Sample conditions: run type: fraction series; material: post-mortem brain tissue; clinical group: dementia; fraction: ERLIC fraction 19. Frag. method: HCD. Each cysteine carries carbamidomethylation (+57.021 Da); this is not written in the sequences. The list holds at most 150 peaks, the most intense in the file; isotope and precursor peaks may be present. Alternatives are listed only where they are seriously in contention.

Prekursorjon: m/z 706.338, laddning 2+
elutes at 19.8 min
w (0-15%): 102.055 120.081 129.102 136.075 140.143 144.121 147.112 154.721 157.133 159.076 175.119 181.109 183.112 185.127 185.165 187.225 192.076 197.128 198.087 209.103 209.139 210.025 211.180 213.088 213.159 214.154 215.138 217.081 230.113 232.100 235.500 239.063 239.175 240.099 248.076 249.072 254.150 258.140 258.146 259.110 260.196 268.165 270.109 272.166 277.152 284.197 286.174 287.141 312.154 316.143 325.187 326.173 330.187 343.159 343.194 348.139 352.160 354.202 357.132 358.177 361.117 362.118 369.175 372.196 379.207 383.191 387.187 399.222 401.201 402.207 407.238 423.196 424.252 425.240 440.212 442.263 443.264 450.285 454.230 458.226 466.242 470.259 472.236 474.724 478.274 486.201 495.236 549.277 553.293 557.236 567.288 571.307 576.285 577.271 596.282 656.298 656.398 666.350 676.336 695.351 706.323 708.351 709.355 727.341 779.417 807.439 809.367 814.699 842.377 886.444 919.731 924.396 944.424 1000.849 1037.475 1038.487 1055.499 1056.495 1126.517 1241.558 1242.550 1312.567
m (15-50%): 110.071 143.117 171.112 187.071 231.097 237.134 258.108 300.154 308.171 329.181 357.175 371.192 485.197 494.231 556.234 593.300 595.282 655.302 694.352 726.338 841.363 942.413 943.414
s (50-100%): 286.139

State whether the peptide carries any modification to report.
Yes, this peptide carries deamidation on N7.

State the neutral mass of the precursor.
Mass (neutral) 1410.661 Da, computed as (m/z − 1.00728) × 2.

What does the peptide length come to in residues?
The peptide is 14 residues long.

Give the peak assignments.
249.072  y(2)
348.139  y(3)
485.197  y(4)
556.234  y(5)
655.302  y(6)
726.338  y(7)
841.363  y(8)
942.413  y(9)
1055.499  y(10)
1241.558  y(12)
171.112  b(2)
286.139  b(3)
357.175  b(4)
470.259  b(5)
571.307  b(6)
924.396  y(9)-H2O
553.293  b(6)-H2O
143.117  a(2)
258.146  a(3)
329.181  a(4)
442.263  a(5)
157.133  int AL-CO
159.076  int AD-CO
181.109  int AH-CO
185.127  int AL
187.071  int AD
197.128  int LT-H2O
209.103  int AH
209.139  int HV-CO
215.138  int LT
217.081  int TN[Deamidated]
237.134  int HV
258.108  int ADA
268.165  int ALT-H2O
286.174  int ALT
300.154  int DAL
308.171  int VAH
352.160  int HVD
371.192  int ADAL
379.207  int AVAH
387.187  int TN[Deamidated]AV
401.201  int DALT
407.238  int VAHV
423.196  int AHVD
110.071  H immonium
144.121  a(2) M+1
259.110  int ADA M+1
287.141  b(3) M+1
330.187  a(4) M+1
358.177  b(4) M+1
372.196  int ADAL M+1
443.264  a(5) M+1
486.201  y(4) M+1
557.236  y(5) M+1
727.341  y(7) M+1
943.414  y(9) M+1
944.424  y(9) M+2
1056.495  y(10) M+1
1242.550  y(12) M+1

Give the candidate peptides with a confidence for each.
VADALTN[Deamidated]AVAHVDD
Conf.: 99%
Next best: nothing close

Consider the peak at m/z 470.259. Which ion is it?
Peak m/z 470.259 -> b(5): the first 5 residues (VADAL), charge 1+.